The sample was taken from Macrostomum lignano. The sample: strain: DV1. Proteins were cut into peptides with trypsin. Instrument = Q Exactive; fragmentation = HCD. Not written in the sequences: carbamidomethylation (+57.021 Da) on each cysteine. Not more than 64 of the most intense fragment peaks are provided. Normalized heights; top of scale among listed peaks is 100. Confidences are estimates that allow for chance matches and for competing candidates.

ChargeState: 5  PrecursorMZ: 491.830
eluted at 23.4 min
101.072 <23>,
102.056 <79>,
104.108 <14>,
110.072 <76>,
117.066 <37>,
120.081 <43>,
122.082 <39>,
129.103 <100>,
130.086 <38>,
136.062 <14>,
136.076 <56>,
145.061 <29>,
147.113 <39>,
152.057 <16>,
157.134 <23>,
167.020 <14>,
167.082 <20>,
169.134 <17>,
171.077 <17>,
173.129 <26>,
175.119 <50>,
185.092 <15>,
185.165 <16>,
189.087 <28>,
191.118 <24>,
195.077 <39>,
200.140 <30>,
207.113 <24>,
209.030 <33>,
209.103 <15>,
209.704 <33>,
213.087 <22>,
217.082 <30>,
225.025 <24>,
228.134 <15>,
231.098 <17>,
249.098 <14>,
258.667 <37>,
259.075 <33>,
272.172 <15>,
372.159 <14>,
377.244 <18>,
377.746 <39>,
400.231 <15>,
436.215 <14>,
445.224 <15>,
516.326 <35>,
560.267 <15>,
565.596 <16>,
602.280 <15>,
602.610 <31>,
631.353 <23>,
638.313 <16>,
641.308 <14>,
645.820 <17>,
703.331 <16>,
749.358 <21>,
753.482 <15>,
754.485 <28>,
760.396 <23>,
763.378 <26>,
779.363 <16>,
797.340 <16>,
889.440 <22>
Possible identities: {"GSEM(+15.99)LVQHAHETTEEEDNRVK": "confident, 99%"}
Calculated mass: 2454.1081 Da | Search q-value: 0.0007 | Neutral mass: 2454.114 Da | Stretches of unproven order: G1-S2, E3-L5, V6-Q7, A9-T12, T13-E14, N18-V20
Fragment annotation:
101.07  immonium Q
102.06  immonium E
110.07  immonium H
117.07  a2
129.10  y1-H2O
130.09  y1-NH3
145.06  b2
147.11  y1
258.67  y4²⁺
436.22  y7-H2O²⁺
445.22  y7²⁺
516.33  y4
560.27  y9²⁺
565.60  y14³⁺
602.28  y10-NH3²⁺
631.35  y5
641.31  y16³⁺
760.40  y6
779.36  y13²⁺
889.44  y7